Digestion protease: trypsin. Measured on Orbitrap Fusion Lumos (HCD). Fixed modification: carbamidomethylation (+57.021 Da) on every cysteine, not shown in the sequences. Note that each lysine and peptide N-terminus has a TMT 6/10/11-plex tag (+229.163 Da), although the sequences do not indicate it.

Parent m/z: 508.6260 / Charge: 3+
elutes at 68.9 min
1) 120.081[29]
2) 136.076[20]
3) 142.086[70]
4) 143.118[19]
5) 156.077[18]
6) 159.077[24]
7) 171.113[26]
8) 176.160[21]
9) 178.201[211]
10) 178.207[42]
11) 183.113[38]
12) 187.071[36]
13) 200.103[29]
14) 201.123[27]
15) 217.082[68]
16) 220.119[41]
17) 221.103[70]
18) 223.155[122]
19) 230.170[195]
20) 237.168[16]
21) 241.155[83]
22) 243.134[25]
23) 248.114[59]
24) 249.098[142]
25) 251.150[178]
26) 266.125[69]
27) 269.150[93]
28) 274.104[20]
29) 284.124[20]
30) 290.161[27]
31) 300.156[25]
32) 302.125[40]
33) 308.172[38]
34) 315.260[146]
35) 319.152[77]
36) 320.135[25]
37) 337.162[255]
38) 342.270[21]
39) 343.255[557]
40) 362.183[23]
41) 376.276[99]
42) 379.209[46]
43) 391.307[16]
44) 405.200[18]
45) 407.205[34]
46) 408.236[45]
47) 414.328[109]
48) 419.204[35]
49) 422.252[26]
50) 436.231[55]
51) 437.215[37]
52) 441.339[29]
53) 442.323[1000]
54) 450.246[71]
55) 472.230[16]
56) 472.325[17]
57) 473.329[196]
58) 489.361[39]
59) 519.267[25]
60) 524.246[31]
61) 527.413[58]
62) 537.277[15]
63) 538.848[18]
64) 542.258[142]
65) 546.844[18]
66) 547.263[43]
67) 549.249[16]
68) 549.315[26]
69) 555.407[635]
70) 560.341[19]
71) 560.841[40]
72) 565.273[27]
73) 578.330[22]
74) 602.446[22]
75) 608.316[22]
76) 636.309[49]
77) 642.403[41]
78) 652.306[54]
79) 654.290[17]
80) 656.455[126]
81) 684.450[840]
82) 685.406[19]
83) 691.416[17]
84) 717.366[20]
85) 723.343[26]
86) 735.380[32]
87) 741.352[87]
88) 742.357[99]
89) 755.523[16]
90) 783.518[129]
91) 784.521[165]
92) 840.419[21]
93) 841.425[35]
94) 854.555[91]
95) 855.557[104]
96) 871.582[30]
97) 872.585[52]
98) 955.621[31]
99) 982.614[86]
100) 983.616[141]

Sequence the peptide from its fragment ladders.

From precursor m/z 508.6260 and charge 3+, the neutral mass comes to 1522.856 Da.

For the y series, read from the C-terminus and start from water plus a proton (19.018):
y(n) 405.200: +386.182 = a stretch of undetermined residues
y(n) 542.258: +137.058 = H
y(n) 741.352: +199.094 = a gap (could be A + Q, in either order)
y(n) 840.419: +99.067 = V
Intact peptide (MH+) less the final y ion: 683.44 = a stretch of undetermined residues

The b series is read from the N-terminus and starts from a proton (1.007):
b1 343.255: +342.248 = L/I with the terminal +229.16
b2 442.323: +99.068 = V
b3 555.407: +113.084 = L/I
b4 684.450: +129.043 = E
b5 783.518: +99.068 = V
b6 854.555: +71.037 = A
b7 982.614: +128.059 = Q

From these steps alone: LVLEVAQH{386.182}. L is written for L/I.

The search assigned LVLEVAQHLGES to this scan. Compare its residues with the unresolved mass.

LGES accounts for the 386.182 gap (calc. 386.180).
Its calculated mass is 1522.856 Da, and the precursor gives 1522.856.

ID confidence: 99%
Annotation:
- 442.32: b2
- 684.45: b4
- 555.41: b3
- 343.26: b1
- 337.16: int(AQH)
- 230.17: whole tag
- 251.15: int(HL)
- 315.26: a1
- 542.26: y5
- 783.52: b5
- 656.46: a4
- 223.16: int(HL-CO)
- 414.33: a2
- 854.56: b6
- 741.35: y7
- 982.61: b7
- 450.25: int(AQHL)
- 266.13: int(QH)
- 217.08: y2-H2O
- 527.41: a3
- 436.23: int(VAQH)
- 652.31: y6-H2O
- 379.21: int(QHL)
- 308.17: int(HLG)
- 437.22: int(HLGE)
- 187.07: int(GE)
- 524.25: y5-H2O
- 200.10: int(AQ)
- 723.34: y7-H2O
- 171.11: int(VA)
- 243.13: int(LE)
- 300.16: int(EVA)
- 159.08: int(GE-CO)
- 840.42: y8
- 274.10: y3-H2O
- 560.34: b8++
- 143.12: int(VA-CO)
- 405.20: y4
- 755.52: a5